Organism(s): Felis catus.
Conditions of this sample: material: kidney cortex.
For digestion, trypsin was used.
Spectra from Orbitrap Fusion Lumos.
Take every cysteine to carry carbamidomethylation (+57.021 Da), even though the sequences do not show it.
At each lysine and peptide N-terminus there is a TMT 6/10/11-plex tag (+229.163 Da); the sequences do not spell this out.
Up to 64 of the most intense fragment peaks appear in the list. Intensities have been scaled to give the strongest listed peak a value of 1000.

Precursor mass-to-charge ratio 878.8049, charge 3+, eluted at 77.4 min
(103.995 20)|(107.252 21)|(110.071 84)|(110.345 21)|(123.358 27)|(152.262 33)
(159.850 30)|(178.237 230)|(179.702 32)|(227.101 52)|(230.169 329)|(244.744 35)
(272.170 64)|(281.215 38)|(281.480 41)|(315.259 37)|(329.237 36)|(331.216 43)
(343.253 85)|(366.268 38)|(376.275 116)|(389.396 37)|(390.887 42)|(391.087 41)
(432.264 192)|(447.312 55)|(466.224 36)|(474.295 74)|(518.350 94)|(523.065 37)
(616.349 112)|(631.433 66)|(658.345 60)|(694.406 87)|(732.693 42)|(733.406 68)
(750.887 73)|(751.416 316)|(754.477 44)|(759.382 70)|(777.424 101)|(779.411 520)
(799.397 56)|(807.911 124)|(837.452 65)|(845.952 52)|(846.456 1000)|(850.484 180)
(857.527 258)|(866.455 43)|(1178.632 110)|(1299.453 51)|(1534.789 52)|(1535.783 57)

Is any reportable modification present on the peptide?
No, none to report.

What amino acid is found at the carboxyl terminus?
K, that is, lysine.

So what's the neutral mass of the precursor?
Applying (m/z − 1.00728) × 3 yields 2633.393 Da.

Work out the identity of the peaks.
110.071: H immonium, 230.169: cleaved tag, 329.237: b1, 376.275: y1, 447.312: y2, 518.350: y3, 631.433: y4, 658.345: b10++, 694.406: b4, 750.887: b12++, 799.397: b13-NH3++, 807.911: b13++, 857.527: y6, 1178.632: b9

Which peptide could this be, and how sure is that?
VHLDIQGGEHANNYPEIAAK
Chance of being right: 0.99

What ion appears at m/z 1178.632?
m/z: 1178.632 | Ion: b9 | Description: the first 9 residues (VHLDIQGGE), charge 1+

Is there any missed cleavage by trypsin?
The peptide contains none.